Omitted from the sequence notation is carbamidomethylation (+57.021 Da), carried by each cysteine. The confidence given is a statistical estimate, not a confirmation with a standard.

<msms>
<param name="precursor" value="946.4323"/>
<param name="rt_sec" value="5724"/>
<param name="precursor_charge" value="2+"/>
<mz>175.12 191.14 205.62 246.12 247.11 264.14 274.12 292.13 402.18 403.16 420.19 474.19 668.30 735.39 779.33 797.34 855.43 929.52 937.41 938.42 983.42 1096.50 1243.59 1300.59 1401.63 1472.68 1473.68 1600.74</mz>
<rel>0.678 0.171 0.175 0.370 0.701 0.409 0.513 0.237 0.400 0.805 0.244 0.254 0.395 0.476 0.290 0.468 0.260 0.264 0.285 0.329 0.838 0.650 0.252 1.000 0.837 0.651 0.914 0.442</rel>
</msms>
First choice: QYQATGFLWEQYSDR, confident, 99%
Mods: none; Theoretical neutral mass: 1890.8537 Da; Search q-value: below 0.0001; From protein: Mannosyl-oligosaccharide glucosidase (MOGS, Q13724); Organism: Homo sapiens; Measured neutral mass: 1890.850 Da
Ion assignments:
175.12,y1
264.14,a2
274.12,b2-H2O
292.13,b2
402.18,b3-H2O
403.16,b3-NH3
420.19,b3
474.19,b4-NH3
668.30,y5
779.33,b7-NH3
797.34,y6
983.42,y7
1096.50,y8
1300.59,y10
1401.63,y11
1472.68,y12
1473.68,y12 isotope
1600.74,y13

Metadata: Sample species: Homo sapiens. Experimental condition: material: retinal pigment epithelium, organelle-enriched fraction; clinical group: no AMD (Minnesota Grading System stage 1). Digest: trypsin. The instrument in this experiment was Orbitrap Fusion Lumos.